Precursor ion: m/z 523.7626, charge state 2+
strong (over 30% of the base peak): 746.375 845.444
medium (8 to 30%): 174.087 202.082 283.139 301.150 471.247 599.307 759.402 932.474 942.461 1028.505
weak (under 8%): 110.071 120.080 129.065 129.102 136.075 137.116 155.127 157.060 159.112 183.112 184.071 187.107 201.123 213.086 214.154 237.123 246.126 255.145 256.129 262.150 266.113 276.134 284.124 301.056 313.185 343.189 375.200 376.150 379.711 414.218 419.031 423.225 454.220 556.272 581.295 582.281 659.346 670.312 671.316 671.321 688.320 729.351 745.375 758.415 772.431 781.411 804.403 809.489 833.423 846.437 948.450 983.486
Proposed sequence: NSVFQQGMK[+8.0142]
Assignment confidence: 99%
PTMs: a heavy SILAC label on K9; Molecular formula: C38[13C]6H71N11[15N]2O14S; Calculated mass: 1045.5106 Da; Precursor mass error: +0.0 ppm; Bond coverage: 7 of 8; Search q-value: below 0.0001; Observed mass: 1045.511 Da
Explained peaks: imm. F at 120.080, y1-H2O at 137.116, y1 at 155.127, int SV-CO at 159.112, a2 at 174.087, b2-H2O at 184.071, int SV at 187.107, b2 at 202.082, int FQ at 276.134, b3-H2O at 283.139, b3-NH3 at 284.124, b3 at 301.150, y3 at 343.189, int VFQ at 375.200, y7^2 at 423.225, y4-NH3 at 454.220, y4 at 471.247, y5-NH3 at 582.281, y5 at 599.307, y6-NH3 at 729.351, y6 at 746.375, y7 at 845.444, y8 at 932.474

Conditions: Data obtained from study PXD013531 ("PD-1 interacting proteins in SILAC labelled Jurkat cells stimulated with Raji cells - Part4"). This one is from Homo sapiens. Recorded for this sample: strain: Jurkat T cells with heavy-labelled Raji B cells; material: PD-1-OST affinity-purified complexes from cell lysate; extract: Strep-Tactin affinity purification. The proteins underwent trypsin digestion. The data come from Orbitrap Fusion Lumos. Fragment peaks have been charge-reduced to 1+ wherever their charge could be determined.